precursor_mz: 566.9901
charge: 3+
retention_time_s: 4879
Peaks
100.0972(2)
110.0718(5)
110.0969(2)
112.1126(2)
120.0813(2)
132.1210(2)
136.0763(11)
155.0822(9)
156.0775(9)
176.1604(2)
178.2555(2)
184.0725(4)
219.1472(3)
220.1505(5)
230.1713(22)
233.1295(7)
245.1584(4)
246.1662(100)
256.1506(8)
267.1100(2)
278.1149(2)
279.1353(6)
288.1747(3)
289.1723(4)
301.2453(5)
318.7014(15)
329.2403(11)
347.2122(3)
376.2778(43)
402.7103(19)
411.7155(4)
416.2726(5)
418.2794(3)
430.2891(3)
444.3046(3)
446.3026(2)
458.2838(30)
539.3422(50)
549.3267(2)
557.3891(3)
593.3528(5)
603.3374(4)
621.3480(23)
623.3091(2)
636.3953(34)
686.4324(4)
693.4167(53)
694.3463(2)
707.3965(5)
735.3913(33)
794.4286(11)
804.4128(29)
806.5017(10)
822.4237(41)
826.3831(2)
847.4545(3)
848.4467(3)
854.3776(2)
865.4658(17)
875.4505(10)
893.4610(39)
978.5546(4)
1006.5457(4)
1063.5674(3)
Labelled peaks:
- y(1) +K[TMT6plex], 376.28
- y(2) +Y, 539.34
- y(3) +P, 636.40
- y(3) 2+, 318.70
- y(4) +G, 693.42
- y(4) 2+, 347.21
- y(5) +I, 806.50
- b(1) +[TMT6plex]-V, 329.24
- b(2) +E, 458.28
- b(3) +Y, 621.35
- b(4) +N, 735.39
- b(5) +S, 822.42
- b(6) +A, 893.46
- b(7) +I, 1006.55
- b(8) +G, 1063.57
- b(3)-H2O, 603.34
- b(5)-H2O, 804.41
- b(6)-H2O, 875.45
- a(1), 301.25
- a(2), 430.29
- a(3), 593.35
- a(4), 707.40
- a(5), 794.43
- a(6), 865.47
- a(7), 978.55
- internal GP, 155.08
- internal YN, 278.11
- Y immonium, 136.08
- cleaved tag, 230.17
Leading candidate: [TMT6plex]-VEYNSAIGPYK[TMT6plex] (prob. 0.99)
Modified residues: a TMT 6/10/11-plex tag on the N-terminus and a TMT 6/10/11-plex tag on K11
Elemental formula: C73[13C]8H125N15[15N]2O22
Theoretical neutral mass: 1697.9394 Da
Cleavages seen: 10 of 10
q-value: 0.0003
Organism: Desulfitobacterium hafniense
Observed mass: 1697.948 Da
Order not fixed by the main ion series: none

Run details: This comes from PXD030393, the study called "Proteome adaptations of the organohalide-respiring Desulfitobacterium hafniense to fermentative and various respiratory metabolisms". The sample originates from Desulfitobacterium hafniense DCB-2. Conditions of this sample: strain: DCB-2; material: cells; extract: OFF-Gel peptide fraction; fraction: 05. The enzyme used for digestion was trypsin. Note that the data were acquired on Orbitrap Fusion Lumos with HCD fragmentation.